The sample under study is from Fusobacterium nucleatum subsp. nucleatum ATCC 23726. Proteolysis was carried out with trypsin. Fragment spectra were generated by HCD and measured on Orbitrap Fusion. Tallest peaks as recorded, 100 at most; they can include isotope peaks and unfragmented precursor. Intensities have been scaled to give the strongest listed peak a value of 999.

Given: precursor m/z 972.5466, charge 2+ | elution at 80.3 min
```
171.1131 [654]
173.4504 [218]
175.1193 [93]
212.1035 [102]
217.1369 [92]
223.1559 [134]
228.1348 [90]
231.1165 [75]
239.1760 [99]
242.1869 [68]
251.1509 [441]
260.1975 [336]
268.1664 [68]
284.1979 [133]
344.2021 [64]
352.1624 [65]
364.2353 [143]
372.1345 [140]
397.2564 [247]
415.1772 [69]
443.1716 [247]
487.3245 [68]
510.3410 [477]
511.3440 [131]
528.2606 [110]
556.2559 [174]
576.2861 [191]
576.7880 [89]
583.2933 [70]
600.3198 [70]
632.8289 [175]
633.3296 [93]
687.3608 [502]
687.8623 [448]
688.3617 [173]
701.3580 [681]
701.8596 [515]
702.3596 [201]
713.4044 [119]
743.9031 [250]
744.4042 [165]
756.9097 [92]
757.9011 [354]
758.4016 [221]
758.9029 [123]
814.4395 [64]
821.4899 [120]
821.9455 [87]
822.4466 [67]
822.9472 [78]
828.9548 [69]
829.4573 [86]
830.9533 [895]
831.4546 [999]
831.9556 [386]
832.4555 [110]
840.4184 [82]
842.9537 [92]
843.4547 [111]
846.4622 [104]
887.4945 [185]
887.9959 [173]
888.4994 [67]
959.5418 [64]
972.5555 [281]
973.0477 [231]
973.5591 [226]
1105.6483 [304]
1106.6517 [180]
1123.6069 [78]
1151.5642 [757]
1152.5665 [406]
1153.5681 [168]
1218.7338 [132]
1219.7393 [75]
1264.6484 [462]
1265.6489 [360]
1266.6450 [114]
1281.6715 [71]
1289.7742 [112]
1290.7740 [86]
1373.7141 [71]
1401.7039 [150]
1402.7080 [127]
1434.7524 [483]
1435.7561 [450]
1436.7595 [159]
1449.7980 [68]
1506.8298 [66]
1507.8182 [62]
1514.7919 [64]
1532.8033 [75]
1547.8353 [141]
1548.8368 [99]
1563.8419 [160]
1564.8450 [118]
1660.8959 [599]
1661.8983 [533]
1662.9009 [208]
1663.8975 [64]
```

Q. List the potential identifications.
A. {"VALPGGC[+57.0215]AIGARPVDLHLK": "high"}

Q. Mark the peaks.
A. 831.4546 y16^2+ iso1, 830.9533 y16^2+, 171.1131 b2, 1660.8959 y16, 1661.8983 y16 iso1, 1434.7524 b15, 510.3410 y4, 1435.7561 b15 iso1, 831.9556 y16^2+ iso2, 260.1975 y2, 1105.6483 y10, 397.2564 y3, 443.1716 int(PGGC[+57.0215]A), 1662.9009 y16 iso2, 887.4945 y17^2+, 1106.6517 y10 iso1, 556.2559 int(PGGC[+57.0215]AI), 887.9959 y17^2+ iso1, 1563.8419 y15, 1436.7595 b15 iso2, 364.2353 int(LHL), 1547.8353 b16, 372.1345 int(PGGC[+57.0215]), 284.1979 b3, 1218.7338 y11, 511.3440 y4 iso1, 821.4899 y7, 1564.8450 y15 iso1, 1289.7742 y12, 843.4547 b17^2+ iso1, 832.4555 y16^2+ iso3, 212.1035 int(PGG), 1548.8368 b16 iso1, 842.9537 b17^2+, 821.9455 y16-H2O^2+, 1290.7740 y12 iso1, 1123.6069 b12, 822.9472 y16-H2O^2+ iso2, 1219.7393 y11 iso1, 1449.7980 y13, 242.1869 y2-H2O, 268.1664 int(LPG), 888.4994 y17^2+ iso2, 822.4466 y16-H2O^2+ iso1, 1506.8298 y14, 1663.8975 y16 iso3

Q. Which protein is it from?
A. UDP-N-acetylglucosamine 1-carboxyvinyltransferase (murA, Q8RIQ1), residues 112 to 130.

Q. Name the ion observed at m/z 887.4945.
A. m/z 887.4945 = y17^2+; the last 17 residues (LPGGCAIGARPVDLHLK), charge 2+.

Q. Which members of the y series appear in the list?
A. y2, y3, y4, y7, y10, y11, y12, y13, y14, y15, y16 and y17.

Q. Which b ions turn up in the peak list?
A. b2, b3, b12, b15, b16 and b17.